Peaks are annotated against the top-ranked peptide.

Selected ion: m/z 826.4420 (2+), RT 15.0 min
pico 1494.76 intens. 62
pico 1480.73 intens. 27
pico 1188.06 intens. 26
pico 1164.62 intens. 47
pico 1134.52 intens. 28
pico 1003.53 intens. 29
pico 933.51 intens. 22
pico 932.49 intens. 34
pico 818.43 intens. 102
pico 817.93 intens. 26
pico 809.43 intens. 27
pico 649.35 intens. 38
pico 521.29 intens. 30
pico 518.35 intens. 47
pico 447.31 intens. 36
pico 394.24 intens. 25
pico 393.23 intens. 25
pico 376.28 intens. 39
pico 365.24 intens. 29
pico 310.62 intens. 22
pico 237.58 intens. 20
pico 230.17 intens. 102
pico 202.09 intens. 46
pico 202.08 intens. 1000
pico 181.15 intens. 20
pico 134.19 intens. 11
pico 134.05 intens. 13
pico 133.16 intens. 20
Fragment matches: 376.28 y1 | 447.31 y2 | 518.35 y3 | 932.49 y7 | 1003.53 y8 | 393.23 b1 | 521.29 b2 | 649.35 b3 | 1134.52 b8 | 365.24 a1 | 817.93 precursor-NH3^2 | 230.17 cleaved tag
Candidate sequences: {"(tmt)-YQQAGNNEAAK(tmt)": "99%"}
Modified residues: a TMT 6/10/11-plex tag on the N-terminus and a TMT 6/10/11-plex tag on K11
Calculated mass: 1650.8731 Da
Precursor mass error: -2.2 ppm
Matched intensity: 24%

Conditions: The sample comes from Chryseobacterium sp. P567. Peptides were generated by digestion with trypsin. Fragmentation was carried out by HCD, with Orbitrap Exploris 480 as the instrument.